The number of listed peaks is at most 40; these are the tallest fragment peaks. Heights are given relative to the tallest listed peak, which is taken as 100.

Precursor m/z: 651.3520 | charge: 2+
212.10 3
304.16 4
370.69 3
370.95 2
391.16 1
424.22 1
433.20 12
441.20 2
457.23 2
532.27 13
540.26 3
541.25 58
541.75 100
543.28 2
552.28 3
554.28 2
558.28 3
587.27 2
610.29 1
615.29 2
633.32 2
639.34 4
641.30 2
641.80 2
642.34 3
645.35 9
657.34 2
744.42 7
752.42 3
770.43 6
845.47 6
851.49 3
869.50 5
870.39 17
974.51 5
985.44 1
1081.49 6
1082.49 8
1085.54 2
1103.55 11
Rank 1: VVQ[Deamidated]ETVLVEER, probability 0.99
Modifications: deamidation on Q3; Chemical formula: C56H96N14O21; Theoretical neutral mass: 1300.6874 Da; Precursor mass error: +1.5 ppm; Explained intensity: 52%; Cleavages seen: 8 of 10; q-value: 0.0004; From protein: Band 4.1-like protein 3 (EPB41L3, Q9Y2J2); Position in protein: 851-861; Protein's organism: Homo sapiens; Neutral mass: 1300.689 Da
Fragment assignments:
y2: 304.16
y3: 433.20
b4: 457.23
y4: 532.27
b5-H2O: 540.26
b5-NH3: 541.25
y9-H2O++: 543.28
y9++: 552.28
b5: 558.28
b6-H2O: 639.34
precursor-H2O++: 642.34
y5: 645.35
b6: 657.34
y6: 744.42
b7-H2O: 752.42
b7: 770.43
y7: 845.47
b8-H2O: 851.49
b8: 869.50
y8: 974.51
y9-H2O: 1085.54
y9: 1103.55

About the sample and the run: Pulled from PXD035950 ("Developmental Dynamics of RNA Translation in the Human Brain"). Species of origin: Homo sapiens. Recorded for this sample: material: cerebral cortex; time: adult. Peptides were produced with trypsin as the protease. Instrument: LTQ Orbitrap Velos, CID.